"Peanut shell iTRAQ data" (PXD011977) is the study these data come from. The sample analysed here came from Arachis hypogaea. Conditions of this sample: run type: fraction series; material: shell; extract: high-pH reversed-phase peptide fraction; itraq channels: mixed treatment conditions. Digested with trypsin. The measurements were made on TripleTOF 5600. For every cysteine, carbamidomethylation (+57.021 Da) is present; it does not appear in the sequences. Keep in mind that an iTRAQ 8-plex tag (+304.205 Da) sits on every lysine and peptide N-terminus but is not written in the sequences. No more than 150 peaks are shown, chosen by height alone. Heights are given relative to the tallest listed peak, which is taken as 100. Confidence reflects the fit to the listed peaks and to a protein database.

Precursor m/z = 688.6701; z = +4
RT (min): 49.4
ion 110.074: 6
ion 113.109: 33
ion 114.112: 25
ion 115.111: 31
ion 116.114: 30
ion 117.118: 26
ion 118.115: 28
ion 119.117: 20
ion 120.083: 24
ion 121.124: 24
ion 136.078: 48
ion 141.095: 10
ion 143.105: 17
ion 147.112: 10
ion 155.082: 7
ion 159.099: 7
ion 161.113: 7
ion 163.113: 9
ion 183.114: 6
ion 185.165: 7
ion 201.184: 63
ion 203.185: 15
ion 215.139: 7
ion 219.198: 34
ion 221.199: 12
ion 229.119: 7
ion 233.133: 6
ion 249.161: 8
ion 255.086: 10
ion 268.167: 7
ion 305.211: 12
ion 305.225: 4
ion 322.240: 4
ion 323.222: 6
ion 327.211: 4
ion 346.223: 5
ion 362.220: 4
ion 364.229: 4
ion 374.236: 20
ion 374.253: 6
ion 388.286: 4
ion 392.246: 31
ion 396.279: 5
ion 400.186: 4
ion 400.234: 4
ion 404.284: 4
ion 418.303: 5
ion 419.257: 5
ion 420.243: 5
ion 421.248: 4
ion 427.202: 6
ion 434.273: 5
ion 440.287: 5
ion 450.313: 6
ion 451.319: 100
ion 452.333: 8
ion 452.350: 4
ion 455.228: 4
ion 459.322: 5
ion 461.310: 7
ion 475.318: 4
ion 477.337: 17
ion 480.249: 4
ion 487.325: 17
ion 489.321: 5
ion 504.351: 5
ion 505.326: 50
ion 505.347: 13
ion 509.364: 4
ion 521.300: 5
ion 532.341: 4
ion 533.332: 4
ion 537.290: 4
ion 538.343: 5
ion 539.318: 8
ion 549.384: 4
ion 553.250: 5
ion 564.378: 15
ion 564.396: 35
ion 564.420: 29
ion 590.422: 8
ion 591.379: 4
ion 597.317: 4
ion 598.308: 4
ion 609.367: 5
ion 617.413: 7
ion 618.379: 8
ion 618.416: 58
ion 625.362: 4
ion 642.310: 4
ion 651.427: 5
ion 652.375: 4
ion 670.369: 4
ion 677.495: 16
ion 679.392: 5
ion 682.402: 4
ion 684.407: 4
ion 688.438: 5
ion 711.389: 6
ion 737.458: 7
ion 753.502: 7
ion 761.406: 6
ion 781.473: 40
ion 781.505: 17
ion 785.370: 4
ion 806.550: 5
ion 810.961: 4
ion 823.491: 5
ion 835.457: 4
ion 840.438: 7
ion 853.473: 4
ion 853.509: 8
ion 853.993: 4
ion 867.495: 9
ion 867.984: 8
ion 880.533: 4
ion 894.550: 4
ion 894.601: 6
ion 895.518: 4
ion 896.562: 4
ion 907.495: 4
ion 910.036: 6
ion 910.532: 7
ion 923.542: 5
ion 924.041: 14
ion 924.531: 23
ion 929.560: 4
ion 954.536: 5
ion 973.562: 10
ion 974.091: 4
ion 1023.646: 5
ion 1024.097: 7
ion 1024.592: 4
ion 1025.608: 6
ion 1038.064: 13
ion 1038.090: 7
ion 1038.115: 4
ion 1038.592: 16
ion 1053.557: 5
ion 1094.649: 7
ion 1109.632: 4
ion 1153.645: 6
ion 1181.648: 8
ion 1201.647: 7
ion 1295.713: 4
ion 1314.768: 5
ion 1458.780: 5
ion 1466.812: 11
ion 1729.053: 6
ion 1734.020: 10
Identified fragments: 113.109 [reporter ion]; 114.112 [reporter ion]; 115.111 [reporter ion]; 116.114 [reporter ion]; 117.118 [reporter ion]; 118.115 [reporter ion]; 119.117 [reporter ion]; 136.078 [immonium Y]; 155.082 [int. PG]; 229.119 [int. VE]; 268.167 [int. PGL]; 305.211 [whole tag]; 392.246 [b1]; 451.319 [y1]; 477.337 [a2]; 487.325 [b2-18]; 505.326 [b2]; 564.396 [y2]; 590.422 [a3]; 618.416 [b3]; 677.495 [y3]; 684.407 [prec-17^4]; 781.473 [b4]; 810.961 [b12^2]; 867.495 [b13^2]; 894.550 [b5]; 924.041 [b14^2]; 929.560 [y14^2]; 973.562 [b15^2]; 1038.090 [b16^2]; 1038.592 [b16^2 M+1]; 1094.649 [b17^2]; 1466.812 [b10]; 1729.053 [y13]
Proposed peptide: SLLYIETADRPGLLVEIIK
How sure: secure
Next best: none
Calculated mass: 2750.6407 Da
Error: +3.8 ppm
Backbone bonds with an ion: 14 of 18
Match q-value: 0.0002
Stretches of unproven order: T7-R10, P11-G12